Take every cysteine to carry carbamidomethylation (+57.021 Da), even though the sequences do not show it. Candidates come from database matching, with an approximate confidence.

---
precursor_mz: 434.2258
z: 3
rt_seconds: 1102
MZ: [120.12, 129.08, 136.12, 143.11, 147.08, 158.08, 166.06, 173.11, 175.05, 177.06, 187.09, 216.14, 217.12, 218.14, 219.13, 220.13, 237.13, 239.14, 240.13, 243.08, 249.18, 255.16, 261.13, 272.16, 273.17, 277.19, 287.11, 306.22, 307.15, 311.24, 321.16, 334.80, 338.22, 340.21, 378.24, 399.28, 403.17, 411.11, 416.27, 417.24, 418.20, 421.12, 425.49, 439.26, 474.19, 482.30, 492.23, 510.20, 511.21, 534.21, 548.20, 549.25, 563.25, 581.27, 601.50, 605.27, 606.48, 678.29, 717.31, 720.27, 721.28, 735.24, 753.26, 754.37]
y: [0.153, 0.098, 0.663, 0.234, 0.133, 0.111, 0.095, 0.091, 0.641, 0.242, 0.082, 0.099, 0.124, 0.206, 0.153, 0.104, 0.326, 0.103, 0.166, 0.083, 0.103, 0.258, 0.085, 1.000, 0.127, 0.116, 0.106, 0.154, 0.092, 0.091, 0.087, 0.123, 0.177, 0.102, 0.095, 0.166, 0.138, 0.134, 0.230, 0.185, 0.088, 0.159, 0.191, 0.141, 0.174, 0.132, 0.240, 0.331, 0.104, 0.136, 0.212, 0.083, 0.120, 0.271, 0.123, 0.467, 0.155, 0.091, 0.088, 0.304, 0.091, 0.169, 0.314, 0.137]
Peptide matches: {"VHTTAADGLYPR": "99%"}
Mods: none
Molecular formula: C57H89N17O18
Calculated monoisotopic mass: 1299.6571 Da
Precursor mass error: -1.2 ppm
Bonds covered: 10 of 11
Observed mass: 1299.656 Da
Stretches of unproven order: L9-Y10
Fragment annotation: [(272.16, "y2"), (136.12, "Imm-Y"), (175.05, "y1"), (605.27, "y5"), (510.20, "b5"), (237.13, "b2"), (753.26, "b8"), (720.27, "y6"), (581.27, "b6"), (492.23, "b5-H2O"), (548.20, "y4"), (338.22, "b3"), (421.12, "b4-H2O"), (439.26, "b4"), (754.37, "b8 isotope"), (482.30, "y9++"), (601.50, "y11++"), (511.21, "b5 isotope"), (678.29, "b7-H2O"), (721.28, "y6 isotope"), (549.25, "y4 isotope")]

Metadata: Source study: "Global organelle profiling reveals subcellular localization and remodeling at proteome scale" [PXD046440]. Species in the dataset: Homo sapiens and Human coronavirus OC43. Sample conditions: strain: HEK293; material: cells. Protease: trypsin. Tandem mass spectra were obtained on Orbitrap Fusion Lumos by means of HCD fragmentation. Fragment masses are of low resolution, good to about 0.5 m/z.